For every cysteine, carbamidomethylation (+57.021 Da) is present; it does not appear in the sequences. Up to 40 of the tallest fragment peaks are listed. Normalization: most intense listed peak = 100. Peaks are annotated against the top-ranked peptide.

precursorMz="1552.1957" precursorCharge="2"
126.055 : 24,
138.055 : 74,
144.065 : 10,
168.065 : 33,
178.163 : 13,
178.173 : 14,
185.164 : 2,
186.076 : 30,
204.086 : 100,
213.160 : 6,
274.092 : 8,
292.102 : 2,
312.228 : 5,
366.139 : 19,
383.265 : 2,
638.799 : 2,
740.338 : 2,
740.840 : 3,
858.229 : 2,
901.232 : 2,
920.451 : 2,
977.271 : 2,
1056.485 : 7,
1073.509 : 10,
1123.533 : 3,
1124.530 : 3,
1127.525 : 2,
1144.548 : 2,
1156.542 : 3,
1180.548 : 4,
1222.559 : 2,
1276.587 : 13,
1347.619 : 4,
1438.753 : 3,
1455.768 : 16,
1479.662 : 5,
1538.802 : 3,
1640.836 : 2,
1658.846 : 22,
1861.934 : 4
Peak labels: [(1073.509, "y10"), (1144.548, "y11 +A"), (213.160, "b2 +VL"), (312.228, "b3 +V"), (383.265, "b4 +A"), (1056.485, "y10-NH3"), (1127.525, "y11-NH3"), (185.164, "a2"), (138.055, "HexNAc fragment oxonium"), (144.065, "HexNAc fragment oxonium"), (168.065, "HexNAc-2H2O oxonium"), (186.076, "HexNAc-H2O oxonium"), (204.086, "HexNAc oxonium"), (366.139, "HexHexNAc oxonium"), (1455.768, "Y0"), (1658.846, "Y1"), (1861.934, "Y2")]
Ranked matches:
#1 VLVAPPSEEANTTK with an N-glycan of about 1648 Da, composition not settled (90%)
Measured neutral mass: 3102.377 Da

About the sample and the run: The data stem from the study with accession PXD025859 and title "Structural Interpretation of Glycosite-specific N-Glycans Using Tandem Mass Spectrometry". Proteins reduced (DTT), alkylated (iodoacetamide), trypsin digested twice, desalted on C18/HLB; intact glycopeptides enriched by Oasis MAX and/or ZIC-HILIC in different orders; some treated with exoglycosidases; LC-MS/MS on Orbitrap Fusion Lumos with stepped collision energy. The sample: organism: Mus musculus; material: brain; treatment: untreated; extract: C18 desalting, MAX then HILIC glycopeptide enrichment. enzyme=trypsin. Instrument: Orbitrap Fusion Lumos; fragmentation: HCD.